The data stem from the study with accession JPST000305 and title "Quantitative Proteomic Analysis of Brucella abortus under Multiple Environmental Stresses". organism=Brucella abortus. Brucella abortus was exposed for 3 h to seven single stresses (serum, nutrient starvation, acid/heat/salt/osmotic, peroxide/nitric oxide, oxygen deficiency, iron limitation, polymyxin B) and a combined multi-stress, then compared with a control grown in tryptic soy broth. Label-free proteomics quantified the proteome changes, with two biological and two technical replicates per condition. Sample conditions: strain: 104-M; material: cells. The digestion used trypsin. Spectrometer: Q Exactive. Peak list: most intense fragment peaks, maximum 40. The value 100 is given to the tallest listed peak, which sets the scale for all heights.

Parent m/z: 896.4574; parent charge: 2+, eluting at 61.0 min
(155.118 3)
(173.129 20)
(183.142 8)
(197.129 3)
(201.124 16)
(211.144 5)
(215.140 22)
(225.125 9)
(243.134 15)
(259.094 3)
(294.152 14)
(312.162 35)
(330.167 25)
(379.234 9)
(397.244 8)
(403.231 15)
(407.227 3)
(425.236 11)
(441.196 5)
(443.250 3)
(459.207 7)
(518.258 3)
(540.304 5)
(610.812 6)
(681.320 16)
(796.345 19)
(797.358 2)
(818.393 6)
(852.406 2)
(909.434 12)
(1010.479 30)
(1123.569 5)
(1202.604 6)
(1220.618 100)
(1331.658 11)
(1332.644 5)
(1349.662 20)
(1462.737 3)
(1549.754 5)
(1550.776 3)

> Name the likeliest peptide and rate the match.
ELSIEPITLDYDGAQK [99%]

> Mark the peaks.
173.13 -> int. LS-CO, 201.12 -> int. LS, 211.14 -> int. PI, 215.14 -> a2, 225.13 -> b2-H2O, 243.13 -> b2, 330.17 -> b3, 403.23 -> y4, 425.24 -> b4-H2O, 443.25 -> b4, 518.26 -> y5, 540.30 -> int. PITLD, 610.81 -> y11(2+), 681.32 -> y6, 796.35 -> y7, 909.43 -> y8, 1010.48 -> y9, 1123.57 -> y10, 1202.60 -> y11-H2O, 1220.62 -> y11, 1331.66 -> y12-H2O, 1332.64 -> y12-NH3, 1349.66 -> y12, 1462.74 -> y13

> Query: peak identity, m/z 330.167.
The signal at m/z 330.167 is annotated b3: the first 3 residues (ELS), charge 1+.